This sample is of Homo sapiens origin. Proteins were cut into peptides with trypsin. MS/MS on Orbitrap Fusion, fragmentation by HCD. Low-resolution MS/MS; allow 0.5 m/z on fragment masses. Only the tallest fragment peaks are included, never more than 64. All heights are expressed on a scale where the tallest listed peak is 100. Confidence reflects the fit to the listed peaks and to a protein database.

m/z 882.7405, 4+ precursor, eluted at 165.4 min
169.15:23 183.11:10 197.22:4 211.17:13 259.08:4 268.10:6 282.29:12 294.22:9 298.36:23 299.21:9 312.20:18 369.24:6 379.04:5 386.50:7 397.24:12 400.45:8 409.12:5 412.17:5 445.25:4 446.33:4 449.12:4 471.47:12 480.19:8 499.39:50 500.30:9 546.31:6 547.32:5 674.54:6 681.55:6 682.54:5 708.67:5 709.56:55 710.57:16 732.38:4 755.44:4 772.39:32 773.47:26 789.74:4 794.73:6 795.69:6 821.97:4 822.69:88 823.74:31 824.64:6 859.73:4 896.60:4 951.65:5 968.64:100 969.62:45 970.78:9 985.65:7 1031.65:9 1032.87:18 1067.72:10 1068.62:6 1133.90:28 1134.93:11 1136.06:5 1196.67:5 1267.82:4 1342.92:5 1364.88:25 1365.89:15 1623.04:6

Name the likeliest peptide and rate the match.
(tmt)-LGVPLLPLTPAIYTGAVEEPAEVPVPEQGWR 99%

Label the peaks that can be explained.
546.31 y4+, 772.39 y6+, 968.64 y8+, 1067.72 y9+, 1196.67 y10+, 1267.82 y11+, 1364.88 y12+, 1623.04 y14+, 400.45 b2+, 499.39 b3+, 709.56 b5+, 822.69 b6+, 1032.87 b8+, 1133.90 b9+, 755.44 y6-NH3+, 951.65 y8-NH3+, 859.73 b15-H2O++, 471.47 a3+, 794.73 a6+, 500.30 b3+ M+1, 710.57 b5+ M+1, 823.74 b6+ M+1, 969.62 y8+ M+1, 1068.62 y9+ M+1, 1134.93 b9+ M+1, 1365.89 y12+ M+1

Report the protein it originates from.
Malonate--CoA ligase ACSF3, mitochondrial (ACSF3, Q4G176), residues 163 to 193.

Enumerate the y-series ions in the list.
y4, y6, y8, y9, y10, y11, y12 and y14.

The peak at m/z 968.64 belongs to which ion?
The peak at m/z 968.64 belongs to y8+, i.e. the last 8 residues (PVPEQGWR), charge 1+.